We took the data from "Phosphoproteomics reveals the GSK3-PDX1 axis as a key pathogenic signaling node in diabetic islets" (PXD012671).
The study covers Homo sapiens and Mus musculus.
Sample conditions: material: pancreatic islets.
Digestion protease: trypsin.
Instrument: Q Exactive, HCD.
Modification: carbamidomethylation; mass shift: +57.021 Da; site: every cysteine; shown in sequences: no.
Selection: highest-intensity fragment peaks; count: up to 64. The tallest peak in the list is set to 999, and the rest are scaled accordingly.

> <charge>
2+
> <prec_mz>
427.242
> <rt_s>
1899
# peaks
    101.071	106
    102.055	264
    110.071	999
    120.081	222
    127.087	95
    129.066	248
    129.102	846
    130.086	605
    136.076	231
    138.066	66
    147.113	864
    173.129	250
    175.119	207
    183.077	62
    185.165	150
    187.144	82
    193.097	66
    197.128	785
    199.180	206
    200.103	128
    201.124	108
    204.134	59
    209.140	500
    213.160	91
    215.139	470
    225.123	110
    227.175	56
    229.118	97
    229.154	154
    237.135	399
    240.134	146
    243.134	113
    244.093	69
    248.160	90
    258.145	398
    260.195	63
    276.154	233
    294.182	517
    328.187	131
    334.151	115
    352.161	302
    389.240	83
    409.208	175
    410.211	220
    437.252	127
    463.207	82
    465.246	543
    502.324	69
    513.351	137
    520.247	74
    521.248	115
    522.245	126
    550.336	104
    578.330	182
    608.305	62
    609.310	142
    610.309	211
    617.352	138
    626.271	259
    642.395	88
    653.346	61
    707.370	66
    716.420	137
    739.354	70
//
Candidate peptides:
1. HLDVIEK, 65%
2. VVEHLEK, 25%
3. DIHVLEK, 5%
Marked peaks (first sequence): {"147.11": "y1+", "276.15": "y2+", "389.24": "y3+", "716.42": "y6+", "465.25": "b4+", "578.33": "b5+", "707.37": "b6+", "129.10": "y1-H2O+", "130.09": "y1-NH3+", "258.15": "y2-H2O+", "437.25": "a4+", "550.34": "a5+", "328.19": "internal-LDV", "102.06": "E immonium", "110.07": "H immonium"}